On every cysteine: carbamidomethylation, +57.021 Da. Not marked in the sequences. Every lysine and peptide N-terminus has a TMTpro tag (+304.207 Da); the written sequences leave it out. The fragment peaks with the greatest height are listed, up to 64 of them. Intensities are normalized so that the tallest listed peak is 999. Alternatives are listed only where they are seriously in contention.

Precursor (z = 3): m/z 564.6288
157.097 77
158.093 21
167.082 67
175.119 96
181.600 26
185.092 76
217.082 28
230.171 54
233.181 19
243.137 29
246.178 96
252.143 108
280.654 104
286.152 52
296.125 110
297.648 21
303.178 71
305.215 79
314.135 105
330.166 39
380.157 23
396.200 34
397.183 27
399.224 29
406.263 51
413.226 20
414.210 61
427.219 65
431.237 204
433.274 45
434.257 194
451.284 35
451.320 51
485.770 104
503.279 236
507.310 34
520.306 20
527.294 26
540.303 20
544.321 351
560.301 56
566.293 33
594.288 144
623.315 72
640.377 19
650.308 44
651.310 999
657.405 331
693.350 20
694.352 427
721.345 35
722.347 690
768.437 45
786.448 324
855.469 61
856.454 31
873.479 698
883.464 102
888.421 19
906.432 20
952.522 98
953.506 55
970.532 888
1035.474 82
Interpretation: ECGAPSELLQQR
ID confidence: 99%
Monoisotopic mass: 1690.8633 Da; Intensity explained: 85%; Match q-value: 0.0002; Protein match: Multidrug resistance-associated protein 1 (Abcc1, O35379); Neutral mass: 1690.865 Da; Order not fixed by the main ion series: none
Interpreted peaks:
- 157.097: internal PS-28
- 158.093: y1-17
- 167.082: internal PS-18
- 175.119: y1
- 185.092: internal PS
- 217.082: internal SE
- 286.152: y2-17
- 296.125: internal PSE-18
- 303.178: y2
- 305.215: tag ion
- 314.135: internal PSE
- 330.166: internal SEL
- 406.263: a1
- 413.226: y3-18
- 414.210: y3-17
- 427.219: internal PSEL
- 431.237: y3
- 434.257: b1
- 485.770: y8^2+
- 527.294: y4-17
- 540.303: internal PSELL
- 544.321: y4
- 566.293: a2
- 594.288: b2
- 623.315: a3
- 640.377: y5-17
- 651.310: b3
- 657.405: y5
- 694.352: a4
- 722.347: b4
- 768.437: y6-18
- 786.448: y6
- 855.469: y7-18
- 856.454: y7-17
- 873.479: y7
- 888.421: b6-18
- 906.432: b6
- 952.522: y8-18
- 953.506: y8-17
- 970.532: y8
- 1035.474: b7

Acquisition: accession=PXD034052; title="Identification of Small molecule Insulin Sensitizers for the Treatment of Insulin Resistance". The sample material stems from Mus musculus. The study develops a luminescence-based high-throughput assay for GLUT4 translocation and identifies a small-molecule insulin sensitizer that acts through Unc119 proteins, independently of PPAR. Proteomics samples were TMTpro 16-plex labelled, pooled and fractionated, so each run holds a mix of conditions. Sample details: multiplex: pooled TMTpro-16plex channels of mixed experimental conditions. Enzyme used for proteolysis: trypsin. The instrument in this experiment was Orbitrap Eclipse; ions were fragmented by HCD.